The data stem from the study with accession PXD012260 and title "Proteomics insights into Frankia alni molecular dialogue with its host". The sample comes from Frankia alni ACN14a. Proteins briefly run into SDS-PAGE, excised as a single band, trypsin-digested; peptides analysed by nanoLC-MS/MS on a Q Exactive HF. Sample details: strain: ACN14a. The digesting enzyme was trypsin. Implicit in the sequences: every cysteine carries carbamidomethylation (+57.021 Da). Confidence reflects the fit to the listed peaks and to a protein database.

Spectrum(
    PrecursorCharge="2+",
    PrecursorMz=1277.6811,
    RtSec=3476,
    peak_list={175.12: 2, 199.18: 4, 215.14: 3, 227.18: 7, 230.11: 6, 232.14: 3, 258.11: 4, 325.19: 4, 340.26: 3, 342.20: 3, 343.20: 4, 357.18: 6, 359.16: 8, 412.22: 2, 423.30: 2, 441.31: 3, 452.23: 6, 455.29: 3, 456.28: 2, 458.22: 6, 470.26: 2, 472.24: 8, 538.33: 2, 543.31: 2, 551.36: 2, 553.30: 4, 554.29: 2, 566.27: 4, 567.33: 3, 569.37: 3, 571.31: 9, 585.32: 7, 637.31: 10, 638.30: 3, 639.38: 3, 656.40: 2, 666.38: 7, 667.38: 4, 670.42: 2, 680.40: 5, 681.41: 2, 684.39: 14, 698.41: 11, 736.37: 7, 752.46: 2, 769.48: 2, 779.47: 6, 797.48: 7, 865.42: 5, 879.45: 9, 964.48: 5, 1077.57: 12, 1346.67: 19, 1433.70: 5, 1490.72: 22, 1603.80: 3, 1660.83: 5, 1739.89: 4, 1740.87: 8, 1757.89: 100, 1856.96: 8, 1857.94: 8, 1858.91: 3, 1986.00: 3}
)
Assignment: LILTQEVPGLGSPGDIVEVANGYGR
Confidence in the match: 99%
Modified residues: none | Molecular formula: C113H184N30O37 | Precursor error: +1.5 ppm | Bonds covered: 20 of 24 | Source protein: Large ribosomal subunit protein bL9 (rplI, Q0RAR7) | Location: 3-27 | Neutral mass: 2553.348 Da | Residues whose order the peaks leave open: P13-D15, G22-Y23
Fragment assignments:
mz,ion
175.12,y1+
199.18,a2+
215.14,internal LT
227.18,b2+
230.11,internal TQ
232.14,y2+
258.11,internal QE
325.19,internal PGLG
340.26,b3+
342.20,internal IVE
343.20,internal LTQ
357.18,internal QEV
359.16,internal TQE
412.22,internal PGLGS
423.30,b4-H2O+
441.31,b4+
452.23,y4+
456.28,internal ILTQ
458.22,internal TQEV
472.24,internal LTQE
551.36,b5-H2O+
566.27,y5+
569.37,b5+
637.31,y6+
670.42,a6+
680.40,b6-H2O+
698.41,b6+
736.37,y7+
769.48,a7+
779.47,b7-H2O+
797.48,b7+
865.42,y8+
879.45,y18++
964.48,y9+
1077.57,y10+
1346.67,y13+
1433.70,y14+
1490.72,y15+
1603.80,y16+
1660.83,y17+
1740.87,y18-NH3+
1757.89,y18+
1856.96,y19+
1986.00,y20+